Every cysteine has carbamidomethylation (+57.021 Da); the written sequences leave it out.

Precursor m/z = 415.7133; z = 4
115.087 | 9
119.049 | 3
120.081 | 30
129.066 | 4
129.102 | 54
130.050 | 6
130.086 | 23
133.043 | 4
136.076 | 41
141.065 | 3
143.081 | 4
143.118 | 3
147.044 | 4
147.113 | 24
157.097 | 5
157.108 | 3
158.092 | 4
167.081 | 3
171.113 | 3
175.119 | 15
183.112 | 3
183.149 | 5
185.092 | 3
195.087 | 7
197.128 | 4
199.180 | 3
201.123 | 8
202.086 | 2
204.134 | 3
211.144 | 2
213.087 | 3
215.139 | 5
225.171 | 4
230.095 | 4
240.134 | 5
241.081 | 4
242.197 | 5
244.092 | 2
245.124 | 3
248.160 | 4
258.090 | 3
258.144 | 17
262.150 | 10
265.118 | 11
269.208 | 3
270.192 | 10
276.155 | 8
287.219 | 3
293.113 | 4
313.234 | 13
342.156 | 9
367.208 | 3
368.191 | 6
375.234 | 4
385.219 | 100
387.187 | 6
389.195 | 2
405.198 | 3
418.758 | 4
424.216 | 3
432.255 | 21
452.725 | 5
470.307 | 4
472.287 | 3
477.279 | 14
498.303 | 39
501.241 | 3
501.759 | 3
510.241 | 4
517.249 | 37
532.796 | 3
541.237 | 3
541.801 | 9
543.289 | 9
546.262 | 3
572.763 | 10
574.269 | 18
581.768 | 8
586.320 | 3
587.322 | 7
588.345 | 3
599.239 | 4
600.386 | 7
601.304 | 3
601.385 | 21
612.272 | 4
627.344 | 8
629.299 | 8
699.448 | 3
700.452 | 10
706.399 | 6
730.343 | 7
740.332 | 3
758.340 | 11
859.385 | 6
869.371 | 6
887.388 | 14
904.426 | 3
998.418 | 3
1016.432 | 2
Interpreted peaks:
129.102 y1-H2O+
130.086 y1-NH3+
147.113 y1+
242.197 a2+
258.144 y2-H2O+
270.192 b2+
276.155 y2+
367.208 b3-H2O+
368.191 b3-NH3+
385.219 b3+
387.187 y3-H2O+
405.198 y3+
424.216 y7++
470.307 a4+
498.303 b4+
517.249 y9++
572.763 y10-H2O++
581.768 y10++
627.344 b5+
Rank 1: RLDLEGERSAQEEK - high
Formula: C67H114N22O27 | Calculated mass: 1658.8224 Da | Precursor error: +1.0 ppm | Intensity explained: 42% | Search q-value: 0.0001 | Protein match: Periplakin (PPL, A0A671V0I1) | Residues: 1323-1336 | Species: Sparus aurata
Likely co-fragmented peptide: FGHPCSQGISR, charge 3, m/z 415.86; its peaks: y1+ 175.119, y2+ 262.150, b3+ 342.156, y3+ 375.234, y4+ 432.255, b5+ 599.239, y8+ 904.426

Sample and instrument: Organism of origin: Sparus aurata. Conditions of this sample: material: skin mucus; treatment: hypoxia. The peptides come from proteins digested with trypsin. Acquisition was done on Q Exactive.